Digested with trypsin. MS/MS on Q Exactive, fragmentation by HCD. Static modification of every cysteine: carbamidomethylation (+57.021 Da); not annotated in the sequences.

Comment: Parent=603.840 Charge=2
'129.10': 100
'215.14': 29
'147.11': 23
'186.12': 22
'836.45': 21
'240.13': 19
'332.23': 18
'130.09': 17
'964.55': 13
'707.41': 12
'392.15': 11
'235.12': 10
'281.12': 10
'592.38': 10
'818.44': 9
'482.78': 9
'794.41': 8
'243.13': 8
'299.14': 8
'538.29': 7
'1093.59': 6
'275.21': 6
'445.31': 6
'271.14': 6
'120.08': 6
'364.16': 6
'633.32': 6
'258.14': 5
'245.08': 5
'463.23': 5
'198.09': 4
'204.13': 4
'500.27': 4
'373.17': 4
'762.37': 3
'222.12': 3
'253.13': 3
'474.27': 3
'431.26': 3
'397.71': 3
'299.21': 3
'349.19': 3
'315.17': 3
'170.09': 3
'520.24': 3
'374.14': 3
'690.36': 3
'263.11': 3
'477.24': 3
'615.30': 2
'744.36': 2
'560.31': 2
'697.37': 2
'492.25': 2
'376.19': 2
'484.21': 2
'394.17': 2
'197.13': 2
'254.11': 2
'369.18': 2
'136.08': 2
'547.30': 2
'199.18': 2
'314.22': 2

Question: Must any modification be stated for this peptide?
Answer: No, there is none to report.

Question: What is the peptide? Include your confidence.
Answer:
1. LEKEDFIGKK	0.99

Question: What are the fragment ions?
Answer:
  120.08 immonium F
  129.10 y(1)-18
  130.09 y(1)-17
  147.11 y(1)
  186.12 internal GK
  215.14 a(2)
  240.13 internal EK-18
  243.13 b(2)
  245.08 internal ED
  258.14 internal EK
  275.21 y(2)
  299.21 internal IGK
  314.22 y(3)-18
  332.23 y(3)
  373.17 b(6)-17^2
  374.14 internal EDF-18
  376.19 internal DFI
  392.15 internal EDF
  445.31 y(4)
  482.78 y(8)^2
  500.27 b(4)
  520.24 internal KEDF
  538.29 y(9)-18^2
  547.30 y(9)^2
  592.38 y(5)
  615.30 b(5)
  707.41 y(6)
  744.36 b(6)-18
  762.37 b(6)
  818.44 y(7)-18
  836.45 y(7)
  964.55 y(8)
  1093.59 y(9)